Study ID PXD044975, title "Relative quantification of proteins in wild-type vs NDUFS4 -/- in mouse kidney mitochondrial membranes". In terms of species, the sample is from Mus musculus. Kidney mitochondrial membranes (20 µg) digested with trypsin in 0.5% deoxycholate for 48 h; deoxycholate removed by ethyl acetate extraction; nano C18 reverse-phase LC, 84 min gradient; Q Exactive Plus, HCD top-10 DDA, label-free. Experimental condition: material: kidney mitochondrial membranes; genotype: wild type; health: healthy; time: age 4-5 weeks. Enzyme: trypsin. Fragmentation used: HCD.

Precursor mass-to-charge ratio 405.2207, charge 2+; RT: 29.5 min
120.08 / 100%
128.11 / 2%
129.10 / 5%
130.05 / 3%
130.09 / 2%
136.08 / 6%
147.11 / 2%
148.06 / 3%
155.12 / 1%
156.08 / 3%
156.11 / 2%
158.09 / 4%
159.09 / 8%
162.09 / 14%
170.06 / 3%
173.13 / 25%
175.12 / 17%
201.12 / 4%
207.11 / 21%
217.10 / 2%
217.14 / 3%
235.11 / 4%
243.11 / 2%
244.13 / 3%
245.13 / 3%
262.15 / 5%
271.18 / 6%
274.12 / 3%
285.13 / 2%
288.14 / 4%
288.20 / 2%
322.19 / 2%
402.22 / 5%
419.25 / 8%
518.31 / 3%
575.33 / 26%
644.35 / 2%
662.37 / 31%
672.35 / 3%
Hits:
#1 FSGVMLR (confidence 0.99)
Mods: none; Chemical formula: C36H60N10O9S; Mass error: +0.4 ppm; Explained intensity: 72%; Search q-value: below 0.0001; Specificity: one end was not made by the enzyme
Fragment ions:
* 120.08 = imm F
* 158.09 = y1-NH3
* 175.12 = y1
* 207.11 = a2
* 217.10 = b2-H2O
* 217.14 = ML-CO internal
* 235.11 = b2
* 244.13 = SGV internal
* 245.13 = ML internal
* 271.18 = y2-NH3
* 274.12 = b3-H2O
* 288.14 = GVM internal
* 288.20 = y2
* 402.22 = y3-NH3
* 419.25 = y3
* 518.31 = y4
* 575.33 = y5
* 644.35 = y6-H2O
* 662.37 = y6